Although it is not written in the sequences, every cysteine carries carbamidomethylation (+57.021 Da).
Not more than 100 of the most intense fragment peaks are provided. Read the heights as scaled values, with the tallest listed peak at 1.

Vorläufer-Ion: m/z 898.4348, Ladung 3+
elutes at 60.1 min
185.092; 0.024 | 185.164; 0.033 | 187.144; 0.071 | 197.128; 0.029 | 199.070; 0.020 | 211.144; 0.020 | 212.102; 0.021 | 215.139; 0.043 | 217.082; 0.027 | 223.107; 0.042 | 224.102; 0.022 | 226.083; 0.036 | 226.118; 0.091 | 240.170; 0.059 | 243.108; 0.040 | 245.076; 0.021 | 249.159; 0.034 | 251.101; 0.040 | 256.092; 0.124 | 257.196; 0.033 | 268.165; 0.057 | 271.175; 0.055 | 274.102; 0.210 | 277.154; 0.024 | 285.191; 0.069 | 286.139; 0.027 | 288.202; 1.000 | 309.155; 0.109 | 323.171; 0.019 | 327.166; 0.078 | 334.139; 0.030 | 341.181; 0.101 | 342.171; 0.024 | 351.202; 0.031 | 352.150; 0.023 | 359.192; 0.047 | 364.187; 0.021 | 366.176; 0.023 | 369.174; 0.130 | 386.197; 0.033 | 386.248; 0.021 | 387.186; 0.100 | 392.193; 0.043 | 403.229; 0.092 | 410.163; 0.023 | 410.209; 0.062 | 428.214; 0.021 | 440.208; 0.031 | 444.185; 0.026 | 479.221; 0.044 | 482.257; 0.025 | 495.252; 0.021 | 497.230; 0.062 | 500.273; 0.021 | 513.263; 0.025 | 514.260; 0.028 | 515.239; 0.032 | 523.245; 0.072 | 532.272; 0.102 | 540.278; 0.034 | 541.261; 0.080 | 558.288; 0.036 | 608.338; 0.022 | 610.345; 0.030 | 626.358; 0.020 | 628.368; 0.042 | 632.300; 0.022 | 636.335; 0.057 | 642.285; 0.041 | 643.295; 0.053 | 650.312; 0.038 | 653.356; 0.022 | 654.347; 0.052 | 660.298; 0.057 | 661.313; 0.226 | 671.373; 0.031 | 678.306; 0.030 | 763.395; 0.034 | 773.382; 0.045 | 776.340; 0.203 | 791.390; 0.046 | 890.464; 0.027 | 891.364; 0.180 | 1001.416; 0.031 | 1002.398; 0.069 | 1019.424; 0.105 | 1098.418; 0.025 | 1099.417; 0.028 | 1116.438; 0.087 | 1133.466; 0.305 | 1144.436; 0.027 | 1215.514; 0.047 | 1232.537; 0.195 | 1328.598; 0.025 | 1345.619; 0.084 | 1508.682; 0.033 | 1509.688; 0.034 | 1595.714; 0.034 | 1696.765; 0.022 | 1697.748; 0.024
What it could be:
1. GDTIK(carb)IPAGTTSYLVNQDDEEDLR | uncertain, 45%
2. GDTIK(carb)LPAGTTSYLVNQDDEEDLR | uncertain, 45%
Annotated peaks (best match): 288.202 is y2; 403.229 is y3; 532.272 is y4; 661.313 is y5; 776.340 is y6; 891.364 is y7; 1019.424 is y8; 1133.466 is y9; 1232.537 is y10; 1345.619 is y11; 1508.682 is y12; 1595.714 is y13; 1696.765 is y14; 274.102 is b3; 387.186 is b4; 558.288 is b5; 671.373 is b6; 271.175 is y2-NH3; 514.260 is y4-H2O; 515.239 is y4-NH3; 1001.416 is y8-H2O; 1002.398 is y8-NH3; 1116.438 is y9-NH3; 1215.514 is y10-NH3; 1328.598 is y11-NH3; 256.092 is b3-H2O; 369.174 is b4-H2O; 540.278 is b5-H2O; 541.261 is b5-NH3; 653.356 is b6-H2O; 654.347 is b6-NH3; 359.192 is a4; 187.144 is internal TI-CO; 197.128 is internal TI-H2O; 199.070 is internal DT-H2O; 211.144 is internal IP; 215.139 is internal TI; 217.082 is internal DT; 223.107 is internal SY-CO; 226.118 is internal PAG; 243.108 is internal NQ; 245.076 is internal DE; 249.159 is internal YL-CO; 251.101 is internal SY; 257.196 is internal IK(carb)-CO; 277.154 is internal YL; 285.191 is internal IK(carb); 327.166 is internal PAGT; 334.139 is internal TSY-H2O; 352.150 is internal TSY; 364.187 is internal SYL; 428.214 is internal PAGTT; 1509.688 is y12 isotope

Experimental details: Proteins were cut into peptides with trypsin. Precursor fragmentation: HCD.